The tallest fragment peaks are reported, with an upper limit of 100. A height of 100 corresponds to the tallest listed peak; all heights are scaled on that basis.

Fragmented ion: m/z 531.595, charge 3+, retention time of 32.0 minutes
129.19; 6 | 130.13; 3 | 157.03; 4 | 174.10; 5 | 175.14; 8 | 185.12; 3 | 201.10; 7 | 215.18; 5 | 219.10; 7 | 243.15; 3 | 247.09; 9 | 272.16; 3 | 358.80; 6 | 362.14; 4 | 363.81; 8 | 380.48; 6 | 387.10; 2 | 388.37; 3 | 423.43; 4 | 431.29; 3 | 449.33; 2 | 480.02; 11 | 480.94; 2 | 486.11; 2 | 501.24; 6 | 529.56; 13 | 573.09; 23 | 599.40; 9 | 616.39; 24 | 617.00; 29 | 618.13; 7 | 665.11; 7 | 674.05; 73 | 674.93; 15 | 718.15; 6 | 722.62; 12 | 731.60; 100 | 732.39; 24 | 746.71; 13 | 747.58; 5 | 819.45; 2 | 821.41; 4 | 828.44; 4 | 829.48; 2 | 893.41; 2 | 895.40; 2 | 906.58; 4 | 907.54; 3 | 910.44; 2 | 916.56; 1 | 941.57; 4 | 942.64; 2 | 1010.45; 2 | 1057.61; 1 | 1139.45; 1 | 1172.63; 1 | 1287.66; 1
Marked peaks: y1 (175.14) | y3 (388.37) | y6 2+ (358.80) | y7 2+ (423.43) | y8 2+ (480.02) | y9 (1057.61) | y9 2+ (529.56) | y10 2+ (573.09) | y11 2+ (616.39) | y12 2+ (674.05) | y13 2+ (731.60) | b2 (247.09) | b3 (362.14) | y1-H2O (157.03) | y2-NH3 (272.16) | y7-NH3 (828.44) | y8-NH3 (941.57) | y13-H2O 2+ (722.62) | a2 (219.10) | y7-NH3 iso1 (829.48) | y8-NH3 iso1 (942.64)
Call: MDDSSVLEATRVNR
ID confidence: 99%
PTMs: none; Theoretical neutral mass: 1591.7624 Da; Backbone bonds with an ion: 10 of 13; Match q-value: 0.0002; Protein match: Isoform 2 of PALM2-AKAP2 fusion protein (Pakap, O54931-2); Location: 844-857; Precursor neutral mass: 1591.763 Da

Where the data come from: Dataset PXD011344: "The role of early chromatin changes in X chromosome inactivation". Sample: Mus musculus. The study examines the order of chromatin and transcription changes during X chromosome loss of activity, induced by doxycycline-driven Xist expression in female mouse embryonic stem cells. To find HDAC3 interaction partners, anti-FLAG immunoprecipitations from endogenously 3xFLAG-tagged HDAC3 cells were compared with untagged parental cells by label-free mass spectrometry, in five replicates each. Nuclear extracts, anti-FLAG M2 magnetic bead IP, on-bead trypsin/LysC digestion, C18 StageTip desalting; nano-LC on 50 cm C18 column, 100 min gradient, Orbitrap Fusion with HCD fragmentation and ion trap MS2; label-free quantification. Sample details: strain: TX1072 female embryonic stem cell line or derived clone; material: embryonic stem cell nuclear extract; extract: anti-FLAG immunoprecipitation, on-bead digest. The protease used was trypsin. The measurements used Orbitrap Fusion as the mass spectrometer and HCD for fragmentation. Expect fragment mass errors of up to 0.5 m/z.